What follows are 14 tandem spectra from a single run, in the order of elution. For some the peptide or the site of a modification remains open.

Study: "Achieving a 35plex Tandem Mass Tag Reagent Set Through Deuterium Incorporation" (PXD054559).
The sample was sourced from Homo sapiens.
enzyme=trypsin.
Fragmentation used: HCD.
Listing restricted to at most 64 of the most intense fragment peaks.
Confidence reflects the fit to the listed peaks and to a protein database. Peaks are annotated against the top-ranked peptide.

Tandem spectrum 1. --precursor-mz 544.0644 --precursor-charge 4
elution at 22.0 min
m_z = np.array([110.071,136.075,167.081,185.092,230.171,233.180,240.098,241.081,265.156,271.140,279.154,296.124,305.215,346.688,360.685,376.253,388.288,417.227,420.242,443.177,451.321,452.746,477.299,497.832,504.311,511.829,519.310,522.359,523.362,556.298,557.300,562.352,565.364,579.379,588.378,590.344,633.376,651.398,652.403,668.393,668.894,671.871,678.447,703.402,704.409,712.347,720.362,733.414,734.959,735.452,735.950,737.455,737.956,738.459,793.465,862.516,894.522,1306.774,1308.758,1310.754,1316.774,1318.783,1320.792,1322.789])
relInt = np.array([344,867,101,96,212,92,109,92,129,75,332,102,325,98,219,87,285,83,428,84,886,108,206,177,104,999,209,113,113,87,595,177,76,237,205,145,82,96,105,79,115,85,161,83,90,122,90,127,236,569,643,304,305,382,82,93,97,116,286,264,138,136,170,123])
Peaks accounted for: 511.829 -> b(4) 2+; 451.321 -> y(1); 420.242 -> b(1); 305.215 -> intact tag; 579.379 -> y(2); 519.310 -> b(2); 562.352 -> a(3); 590.344 -> b(3); 668.894 -> b(7) 2+ isotope; 443.177 -> internal-PSEE; 668.393 -> b(7) 2+
Possible identities:
- (+304.21)-DVAK(+304.21)PSEEEQK(+304.21) as its M+1 isotope: secure, 99%
Calculated mass: 2171.2255 Da
Taxon: Homo sapiens

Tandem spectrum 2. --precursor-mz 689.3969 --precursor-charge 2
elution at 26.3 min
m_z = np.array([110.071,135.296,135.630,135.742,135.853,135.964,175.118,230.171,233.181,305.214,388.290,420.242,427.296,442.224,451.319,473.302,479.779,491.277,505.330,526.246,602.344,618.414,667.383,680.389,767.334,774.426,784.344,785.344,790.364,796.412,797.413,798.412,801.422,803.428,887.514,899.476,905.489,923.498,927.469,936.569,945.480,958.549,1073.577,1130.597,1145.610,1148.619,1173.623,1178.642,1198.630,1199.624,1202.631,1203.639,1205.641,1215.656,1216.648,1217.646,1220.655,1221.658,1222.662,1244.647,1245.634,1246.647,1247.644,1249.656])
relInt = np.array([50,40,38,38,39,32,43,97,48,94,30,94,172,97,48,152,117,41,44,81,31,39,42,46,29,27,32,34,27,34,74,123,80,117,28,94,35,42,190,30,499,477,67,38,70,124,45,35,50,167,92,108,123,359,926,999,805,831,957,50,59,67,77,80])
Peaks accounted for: 958.549 -> y(6); 927.469 -> b(6); 479.779 -> y(6) 2+; 305.214 -> intact tag; 899.476 -> a(6); 420.242 -> b(1); 451.319 -> y(1); 680.389 -> parent-H2O 2+; 491.277 -> b(2); 602.344 -> y(2); 887.514 -> y(5); 774.426 -> y(4)
Possible identities:
- (+304.21)-DALTAEK(+304.21) + a sodium ion in place of a proton (+21.982 Da) (site open): uncertain, 40%

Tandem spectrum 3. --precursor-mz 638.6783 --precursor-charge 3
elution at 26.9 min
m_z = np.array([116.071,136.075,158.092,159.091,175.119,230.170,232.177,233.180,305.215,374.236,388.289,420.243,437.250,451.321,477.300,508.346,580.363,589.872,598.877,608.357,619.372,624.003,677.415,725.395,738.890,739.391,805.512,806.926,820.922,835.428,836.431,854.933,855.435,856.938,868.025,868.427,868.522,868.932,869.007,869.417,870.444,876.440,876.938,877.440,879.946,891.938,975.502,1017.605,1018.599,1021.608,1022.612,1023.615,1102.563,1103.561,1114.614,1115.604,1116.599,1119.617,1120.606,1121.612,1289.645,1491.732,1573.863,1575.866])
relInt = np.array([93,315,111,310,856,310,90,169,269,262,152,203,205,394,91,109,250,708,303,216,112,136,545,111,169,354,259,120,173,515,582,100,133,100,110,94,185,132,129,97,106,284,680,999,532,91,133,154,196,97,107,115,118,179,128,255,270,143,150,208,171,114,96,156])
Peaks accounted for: 175.119 -> y(1); 836.431 -> y(7) isotope; 835.428 -> y(7); 739.391 -> b(10) 2+ isotope; 136.075 -> immonium Y; 159.091 -> immonium W; 305.215 -> intact tag; 580.363 -> a(3); 608.357 -> b(3); 437.250 -> y(3); 1103.561 -> y(9)-NH3 isotope; 738.890 -> b(10) 2+; 1102.563 -> y(9)-NH3; 158.092 -> y(1)-NH3
Possible identities:
- (+304.21)-TTTWQRPTAEYVR as its M+1 isotope: uncertain, 55%

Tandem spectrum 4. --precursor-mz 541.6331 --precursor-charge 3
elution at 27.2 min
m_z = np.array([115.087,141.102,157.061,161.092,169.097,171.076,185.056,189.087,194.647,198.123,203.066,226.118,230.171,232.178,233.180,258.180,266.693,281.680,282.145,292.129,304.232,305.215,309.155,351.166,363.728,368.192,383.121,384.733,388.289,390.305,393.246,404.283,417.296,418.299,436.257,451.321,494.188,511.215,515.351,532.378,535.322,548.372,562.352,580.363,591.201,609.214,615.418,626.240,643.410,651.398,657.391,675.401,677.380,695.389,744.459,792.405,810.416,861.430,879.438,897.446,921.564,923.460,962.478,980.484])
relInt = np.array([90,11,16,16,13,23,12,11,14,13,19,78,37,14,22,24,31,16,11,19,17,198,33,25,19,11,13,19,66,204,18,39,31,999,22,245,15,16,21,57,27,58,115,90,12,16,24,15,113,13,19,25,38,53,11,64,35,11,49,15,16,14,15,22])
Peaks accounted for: 418.299 -> b(1); 451.321 -> y(1); 390.305 -> a(1); 305.215 -> intact tag; 562.352 -> y(2)-H2O; 643.410 -> b(3); 580.363 -> y(2); 226.118 -> internal-PQ; 792.405 -> y(4)-H2O; 695.389 -> y(3); 879.438 -> y(5); 677.380 -> y(3)-H2O; 810.416 -> y(4); 615.418 -> a(3); 171.076 -> internal-TS(-18.01); 980.484 -> y(6); 515.351 -> b(2); 157.061 -> internal-S(-18.01)D-CO; 281.680 -> y(2)-H2O 2+; 511.215 -> internal-PQTS(-18.01)D; 626.240 -> internal-PQTS(-18.01)DD; 962.478 -> y(6)-H2O; 198.123 -> internal-PQ-CO; 185.056 -> internal-S(-18.01)D; 861.430 -> y(5)-H2O; 744.459 -> b(4)
Possible identities:
- (+304.21)-LPQTS(-18.01)DDEK(+304.21): uncertain, 45%
- (+304.21)-LPQTSD(-18.01)DEK(+304.21): outside chance, 20%
- (+304.21)-LPQT(-18.01)SDDEK(+304.21): outside chance, 20%
These differ only in where the modification sits.
Taxon: Homo sapiens

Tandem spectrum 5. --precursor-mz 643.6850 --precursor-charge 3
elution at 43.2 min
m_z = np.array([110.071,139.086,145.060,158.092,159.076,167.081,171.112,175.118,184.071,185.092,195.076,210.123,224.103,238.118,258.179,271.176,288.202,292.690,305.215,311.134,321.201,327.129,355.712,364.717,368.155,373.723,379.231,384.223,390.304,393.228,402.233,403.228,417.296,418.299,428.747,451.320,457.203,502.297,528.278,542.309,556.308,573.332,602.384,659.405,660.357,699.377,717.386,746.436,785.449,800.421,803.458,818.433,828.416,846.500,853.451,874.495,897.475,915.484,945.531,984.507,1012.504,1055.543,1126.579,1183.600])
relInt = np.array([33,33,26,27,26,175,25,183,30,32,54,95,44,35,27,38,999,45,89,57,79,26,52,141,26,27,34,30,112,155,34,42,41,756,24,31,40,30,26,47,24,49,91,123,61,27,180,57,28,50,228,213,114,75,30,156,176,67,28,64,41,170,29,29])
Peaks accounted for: none
Possible identities: unknown

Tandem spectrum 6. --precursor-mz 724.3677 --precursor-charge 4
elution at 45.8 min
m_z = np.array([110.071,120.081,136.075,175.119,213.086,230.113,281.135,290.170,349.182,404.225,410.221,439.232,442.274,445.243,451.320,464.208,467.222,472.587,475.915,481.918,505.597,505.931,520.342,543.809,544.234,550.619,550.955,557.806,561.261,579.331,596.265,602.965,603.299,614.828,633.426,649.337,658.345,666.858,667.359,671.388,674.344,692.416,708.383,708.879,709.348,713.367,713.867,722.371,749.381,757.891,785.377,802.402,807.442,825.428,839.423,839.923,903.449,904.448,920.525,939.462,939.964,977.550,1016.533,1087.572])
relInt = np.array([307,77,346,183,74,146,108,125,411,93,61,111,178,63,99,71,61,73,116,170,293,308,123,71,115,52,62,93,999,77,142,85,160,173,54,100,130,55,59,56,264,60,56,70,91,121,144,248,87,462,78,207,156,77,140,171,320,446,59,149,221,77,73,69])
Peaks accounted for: 561.261 -> y(5); 757.891 -> b(11) 2+; 904.448 -> y(8) isotope; 349.182 -> y(3); 136.075 -> immonium Y; 903.449 -> y(8); 505.931 -> b(11) 3+ isotope; 110.071 -> immonium H; 505.597 -> b(11) 3+; 674.344 -> y(6); 722.371 -> b(10) 2+; 939.964 -> b(14) 2+ isotope; 802.402 -> y(7); 175.119 -> y(1); 442.274 -> b(1); 614.828 -> b(8) 2+; 839.923 -> b(12) 2+ isotope; 481.918 -> b(10) 3+; 603.299 -> b(13) 3+ isotope; 807.442 -> b(4); 939.462 -> b(14) 2+; 230.113 -> internal-TQ; 713.867 -> b(10)-NH3 2+; 839.423 -> b(12) 2+; 658.345 -> b(9) 2+; 290.170 -> b(2) 2+; 713.367 -> b(10)-H2O 2+; 544.234 -> y(5)-NH3; 439.232 -> b(9) 3+; 281.135 -> y(5) 2+; 649.337 -> b(9)-H2O 2+; 557.806 -> b(7) 2+; 404.225 -> b(4) 2+; 749.381 -> b(11)-NH3 2+; 602.965 -> b(13) 3+; 785.377 -> y(7)-NH3; 579.331 -> b(2); 977.550 -> b(6); 213.086 -> internal-PD; 1016.533 -> y(9); 464.208 -> y(4); 1087.572 -> y(10); 410.221 -> b(8) 3+; 692.416 -> b(3); 920.525 -> b(5)
Possible identities:
- (+304.21)-HHLDLGHNSQAYEALTQIPDSSR as its M+1 isotope: secure, 99%
Calculated mass: 2892.4439 Da
Taxon: Homo sapiens

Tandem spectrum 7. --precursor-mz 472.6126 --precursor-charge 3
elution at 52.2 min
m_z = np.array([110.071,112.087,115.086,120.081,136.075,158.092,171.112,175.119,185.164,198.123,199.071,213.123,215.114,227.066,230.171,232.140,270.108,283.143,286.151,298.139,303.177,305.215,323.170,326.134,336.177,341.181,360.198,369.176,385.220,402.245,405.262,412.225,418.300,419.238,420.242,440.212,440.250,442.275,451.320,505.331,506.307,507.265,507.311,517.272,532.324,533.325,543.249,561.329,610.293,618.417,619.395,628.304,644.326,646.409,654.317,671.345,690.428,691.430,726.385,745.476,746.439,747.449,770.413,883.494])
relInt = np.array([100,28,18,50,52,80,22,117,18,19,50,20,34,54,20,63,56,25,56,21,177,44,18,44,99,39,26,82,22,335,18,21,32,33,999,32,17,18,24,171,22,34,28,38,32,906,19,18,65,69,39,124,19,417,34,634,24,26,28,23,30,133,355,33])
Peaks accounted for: 420.242 -> b(1); 533.325 -> b(2); 671.345 -> y(7); 646.409 -> b(3); 770.413 -> y(8); 402.245 -> y(4); 303.177 -> y(3); 505.331 -> a(2); 175.119 -> y(1); 336.177 -> y(7) 2+; 369.176 -> internal-VAT(-18.01)D; 158.092 -> y(1)-NH3; 618.417 -> a(3); 232.140 -> y(2); 286.151 -> y(3)-NH3; 270.108 -> internal-AT(-18.01)D; 199.071 -> internal-T(-18.01)D; 305.215 -> intact tag; 517.272 -> y(5); 215.114 -> y(2)-NH3; 654.317 -> y(7)-NH3; 883.494 -> y(9); 112.087 -> immonium R-NH3; 745.476 -> b(4); 171.112 -> internal-VA; 385.220 -> y(4)-NH3; 298.139 -> internal-T(-18.01)DV
Possible identities:
- (+304.21)-DILVAT(-18.01)DVAGR: probable, 85%
Calculated mass: 1414.8105 Da
Taxon: Homo sapiens

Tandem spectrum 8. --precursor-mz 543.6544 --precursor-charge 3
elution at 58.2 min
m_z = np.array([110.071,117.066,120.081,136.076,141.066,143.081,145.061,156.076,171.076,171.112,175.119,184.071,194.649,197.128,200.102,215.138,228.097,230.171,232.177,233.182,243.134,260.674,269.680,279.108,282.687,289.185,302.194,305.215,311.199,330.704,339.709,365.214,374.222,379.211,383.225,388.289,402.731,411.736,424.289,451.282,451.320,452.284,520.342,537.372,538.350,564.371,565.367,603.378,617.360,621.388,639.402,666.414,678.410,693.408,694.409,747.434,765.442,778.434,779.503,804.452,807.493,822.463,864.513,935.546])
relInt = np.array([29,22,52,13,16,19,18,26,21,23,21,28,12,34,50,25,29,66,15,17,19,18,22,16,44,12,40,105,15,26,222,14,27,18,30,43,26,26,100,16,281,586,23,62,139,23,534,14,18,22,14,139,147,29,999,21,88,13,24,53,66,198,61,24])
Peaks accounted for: 694.409 -> b(3); 452.284 -> b(1); 565.367 -> b(2); 451.320 -> y(1); 339.709 -> y(4) 2+; 822.463 -> y(6); 678.410 -> y(4); 538.350 -> y(2); 666.414 -> a(3); 305.215 -> intact tag; 424.289 -> a(1); 765.442 -> y(5); 807.493 -> b(4); 537.372 -> a(2); 864.513 -> b(5); 804.452 -> y(6)-H2O; 120.081 -> immonium F; 302.194 -> y(3)-H2O 2+; 383.225 -> y(5) 2+; 228.097 -> internal-SGT(-18.01); 374.222 -> y(5)-H2O 2+; 402.731 -> y(6)-H2O 2+; 330.704 -> y(4)-H2O 2+; 411.736 -> y(6) 2+; 215.138 -> internal-IE-CO; 779.503 -> a(4); 935.546 -> y(7); 520.342 -> y(2)-H2O; 171.112 -> internal-IG; 269.680 -> y(2) 2+; 117.066 -> internal-GS-CO; 621.388 -> y(3); 747.434 -> y(5)-H2O; 171.076 -> internal-T(-18.01)S; 143.081 -> internal-T(-18.01)S-CO; 243.134 -> internal-IE; 260.674 -> y(2)-H2O 2+; 145.061 -> internal-GS; 141.066 -> internal-GT(-18.01); 311.199 -> y(3) 2+; 603.378 -> y(3)-H2O
Possible identities:
- (+304.21)-FIEIGSGT(-18.01)SK(+304.21): probable, 85%
Calculated mass: 1627.9431 Da
Taxon: Homo sapiens

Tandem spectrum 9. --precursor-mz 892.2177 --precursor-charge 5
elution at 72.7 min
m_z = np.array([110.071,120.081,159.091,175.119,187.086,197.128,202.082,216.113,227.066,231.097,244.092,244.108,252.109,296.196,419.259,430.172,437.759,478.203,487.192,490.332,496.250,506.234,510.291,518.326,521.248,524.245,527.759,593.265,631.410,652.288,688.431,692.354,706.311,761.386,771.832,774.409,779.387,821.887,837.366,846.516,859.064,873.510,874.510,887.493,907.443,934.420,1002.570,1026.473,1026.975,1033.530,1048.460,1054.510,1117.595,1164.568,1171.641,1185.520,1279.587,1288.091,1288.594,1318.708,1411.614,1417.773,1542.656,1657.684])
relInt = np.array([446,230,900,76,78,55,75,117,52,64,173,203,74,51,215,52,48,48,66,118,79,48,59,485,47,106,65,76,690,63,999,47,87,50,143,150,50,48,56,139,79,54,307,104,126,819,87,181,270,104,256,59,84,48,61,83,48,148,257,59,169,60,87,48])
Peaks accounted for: 688.431 -> b(4); 159.091 -> immonium W; 934.420 -> y(9); 631.410 -> b(3); 518.326 -> b(2); 110.071 -> immonium H; 874.510 -> b(5); 1026.975 -> y(19) 2+ isotope; 1288.594 -> y(24) 2+ isotope; 1048.460 -> y(10); 120.081 -> immonium F; 419.259 -> b(1); 244.108 -> internal-GW; 1026.473 -> y(19) 2+; 244.092 -> internal-QD; 1411.614 -> y(13); 1288.091 -> y(24) 2+; 771.832 -> y(14) 2+; 846.516 -> a(5); 490.332 -> a(2); 216.113 -> internal-GW-CO; 524.245 -> internal-PTTSH; 1542.656 -> y(14); 706.311 -> y(13) 2+; 1002.570 -> b(6); 1117.595 -> b(7); 1185.520 -> y(11); 859.064 -> y(24) 3+; 593.265 -> y(11) 2+; 175.119 -> y(1); 252.109 -> internal-HN; 487.192 -> internal-GWQD; 231.097 -> internal-TE; 652.288 -> y(6); 510.291 -> internal-PVVVD; 837.366 -> y(8); 197.128 -> internal-PV; 430.172 -> internal-WQD; 296.196 -> internal-PVV; 1657.684 -> y(15); 1279.587 -> y(24)-NH3 2+; 478.203 -> internal-PEHN; 521.248 -> y(5)
Possible identities:
- (+304.21)-NVLGWQDAN(+0.98)STEFDPTTSHPVVVDMPEHNPGQMGGTMR: uncertain, 50%
- (+304.21)-NVLGWQDANSTEFDPTTSHPVVVDMPEHNPGQMGGTMR as its M+1 isotope: uncertain, 40%
The 1 Da shift has two readings: isotope or deamidation.
Taxon: Homo sapiens

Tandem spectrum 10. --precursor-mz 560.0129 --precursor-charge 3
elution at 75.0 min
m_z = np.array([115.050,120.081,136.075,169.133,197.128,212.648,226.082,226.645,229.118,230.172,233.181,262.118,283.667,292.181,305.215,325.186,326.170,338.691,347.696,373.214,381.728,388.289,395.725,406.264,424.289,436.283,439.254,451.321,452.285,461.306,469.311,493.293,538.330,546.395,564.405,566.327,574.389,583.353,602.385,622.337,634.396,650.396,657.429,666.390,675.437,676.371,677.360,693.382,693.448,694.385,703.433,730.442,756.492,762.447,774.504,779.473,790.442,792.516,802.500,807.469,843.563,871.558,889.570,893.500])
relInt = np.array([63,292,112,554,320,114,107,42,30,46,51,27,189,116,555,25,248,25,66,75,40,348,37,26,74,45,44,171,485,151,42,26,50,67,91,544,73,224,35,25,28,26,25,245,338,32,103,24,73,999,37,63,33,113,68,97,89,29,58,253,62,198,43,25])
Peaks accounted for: none
Possible identities: no reliable match

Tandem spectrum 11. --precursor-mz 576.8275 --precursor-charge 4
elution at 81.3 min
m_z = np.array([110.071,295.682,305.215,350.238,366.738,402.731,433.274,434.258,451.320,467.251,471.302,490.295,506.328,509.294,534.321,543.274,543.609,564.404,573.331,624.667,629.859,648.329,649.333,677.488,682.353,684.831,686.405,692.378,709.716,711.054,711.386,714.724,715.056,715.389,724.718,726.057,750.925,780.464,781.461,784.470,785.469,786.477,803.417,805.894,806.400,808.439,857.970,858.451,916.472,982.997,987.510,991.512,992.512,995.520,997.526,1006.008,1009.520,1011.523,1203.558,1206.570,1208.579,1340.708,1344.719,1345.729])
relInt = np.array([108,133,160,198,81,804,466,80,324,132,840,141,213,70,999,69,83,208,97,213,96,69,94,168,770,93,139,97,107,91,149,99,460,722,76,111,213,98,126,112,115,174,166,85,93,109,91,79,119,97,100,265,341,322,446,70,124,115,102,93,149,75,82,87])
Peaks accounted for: 471.302 -> y(5) 2+; 402.731 -> b(4) 2+; 682.353 -> b(9) 2+; 451.320 -> y(1); 750.925 -> y(10) 2+; 564.404 -> y(2); 677.488 -> y(3); 305.215 -> intact tag; 686.405 -> y(9) 2+; 295.682 -> b(2) 2+; 467.251 -> b(5) 2+; 916.472 -> b(5)-NH3; 808.439 -> y(11) 2+; 573.331 -> b(2)-NH3; 629.859 -> y(8) 2+; 806.400 -> b(11)-NH3 2+ isotope; 857.970 -> y(12) 2+; 805.894 -> b(11)-NH3 2+; 434.258 -> b(1)
Possible identities:
- (+304.21)-ERVDELTTDLEILK(+304.21) with a sodium ion in place of a proton (+21.982 Da) (unlocalised): probable, 90%
Taxon: Homo sapiens

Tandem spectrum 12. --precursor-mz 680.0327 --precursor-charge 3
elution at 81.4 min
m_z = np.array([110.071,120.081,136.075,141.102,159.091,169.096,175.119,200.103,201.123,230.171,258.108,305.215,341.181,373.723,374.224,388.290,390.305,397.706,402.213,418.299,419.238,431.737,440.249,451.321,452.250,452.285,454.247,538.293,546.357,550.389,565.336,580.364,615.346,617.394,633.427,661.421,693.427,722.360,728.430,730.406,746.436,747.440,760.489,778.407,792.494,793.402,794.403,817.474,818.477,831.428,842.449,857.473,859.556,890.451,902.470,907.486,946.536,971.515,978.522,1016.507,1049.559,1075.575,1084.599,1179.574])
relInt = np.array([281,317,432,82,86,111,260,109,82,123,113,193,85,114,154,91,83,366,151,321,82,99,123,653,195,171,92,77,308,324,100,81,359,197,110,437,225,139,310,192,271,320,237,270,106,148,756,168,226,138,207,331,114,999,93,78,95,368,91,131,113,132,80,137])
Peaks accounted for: 890.451 -> y(8); 794.403 -> b(4); 971.515 -> y(9)-H2O; 120.081 -> immonium F; 175.119 -> y(1); 452.250 -> b(1); 305.215 -> intact tag; 730.406 -> b(4)-CH4SO; 402.213 -> y(3)-NH3; 793.402 -> y(7); 722.360 -> y(6); 1049.559 -> b(7); 565.336 -> b(2); 978.522 -> b(6); 341.181 -> internal-PATA; 419.238 -> y(3); 907.486 -> b(5)
Possible identities:
- (+304.21)-M(+15.99)LNDIAAVPATAMPFR: secure, 99%
Calculated mass: 2037.0712 Da
Taxon: Homo sapiens
Termini: one end was not made by the enzyme

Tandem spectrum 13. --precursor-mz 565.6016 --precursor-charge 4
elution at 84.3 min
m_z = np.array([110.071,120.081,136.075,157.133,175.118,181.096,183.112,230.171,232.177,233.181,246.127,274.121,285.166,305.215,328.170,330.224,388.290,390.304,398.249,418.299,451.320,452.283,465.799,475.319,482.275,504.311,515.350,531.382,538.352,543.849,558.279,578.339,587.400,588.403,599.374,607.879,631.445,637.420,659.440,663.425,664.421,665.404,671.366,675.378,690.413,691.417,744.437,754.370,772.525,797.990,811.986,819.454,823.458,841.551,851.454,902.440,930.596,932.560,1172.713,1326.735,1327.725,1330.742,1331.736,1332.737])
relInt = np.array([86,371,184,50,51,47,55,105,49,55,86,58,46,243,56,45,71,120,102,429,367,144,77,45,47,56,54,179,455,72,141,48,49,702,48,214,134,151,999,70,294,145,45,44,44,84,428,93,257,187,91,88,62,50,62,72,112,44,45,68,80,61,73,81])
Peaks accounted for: 659.440 -> b(4); 588.403 -> b(3); 538.352 -> y(2); 418.299 -> b(1); 744.437 -> y(10) 2+; 451.320 -> y(1); 664.421 -> y(9) 2+; 772.525 -> b(5); 305.215 -> intact tag; 607.879 -> y(8) 2+; 531.382 -> b(2); 637.420 -> y(3); 665.404 -> b(9) 2+; 558.279 -> internal-C(+57.02)LQR; 631.445 -> a(4); 390.304 -> a(1); 930.596 -> y(6); 398.249 -> internal-LQR; 811.986 -> b(12) 2+; 246.127 -> internal-LC(+57.02)-CO; 465.799 -> y(6) 2+; 543.849 -> y(7) 2+; 274.121 -> internal-LC(+57.02); 285.166 -> internal-QR; 932.560 -> b(6)
Possible identities:
- (+304.21)-LLGALC(+57.02)LQRPPVVSK(+304.21): secure, 99%
Calculated mass: 2258.3794 Da
Taxon: Homo sapiens

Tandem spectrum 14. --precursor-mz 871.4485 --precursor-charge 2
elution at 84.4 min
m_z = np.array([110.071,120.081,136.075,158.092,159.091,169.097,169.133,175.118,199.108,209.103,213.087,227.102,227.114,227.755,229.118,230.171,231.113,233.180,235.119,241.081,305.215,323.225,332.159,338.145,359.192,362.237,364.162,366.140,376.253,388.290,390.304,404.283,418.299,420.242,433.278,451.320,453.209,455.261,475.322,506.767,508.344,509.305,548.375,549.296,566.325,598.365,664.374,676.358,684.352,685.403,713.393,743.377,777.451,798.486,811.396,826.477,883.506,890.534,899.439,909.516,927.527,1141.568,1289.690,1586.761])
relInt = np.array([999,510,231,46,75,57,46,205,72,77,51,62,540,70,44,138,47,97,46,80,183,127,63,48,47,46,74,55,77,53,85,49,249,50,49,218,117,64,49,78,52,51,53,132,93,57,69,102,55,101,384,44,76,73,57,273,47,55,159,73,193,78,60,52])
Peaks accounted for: 110.071 -> immonium H; 227.114 -> y(2); 120.081 -> immonium F; 713.393 -> b(4); 826.477 -> b(5); 927.527 -> b(6); 305.215 -> intact tag; 453.209 -> y(4); 685.403 -> a(4); 566.325 -> b(3); 209.103 -> y(2)-H2O; 364.162 -> internal-PEH; 798.486 -> a(5); 909.516 -> b(6)-H2O; 199.108 -> internal-PE-CO; 227.102 -> internal-PE; 1289.690 -> b(9); 509.305 -> b(2); 338.145 -> y(3)-H2O; 362.237 -> b(1)
Possible identities:
- (+304.21)-GFGFITFTNPEHA: secure, 99%
Calculated mass: 1740.8796 Da
Taxon: Homo sapiens
Termini: one end was not made by the enzyme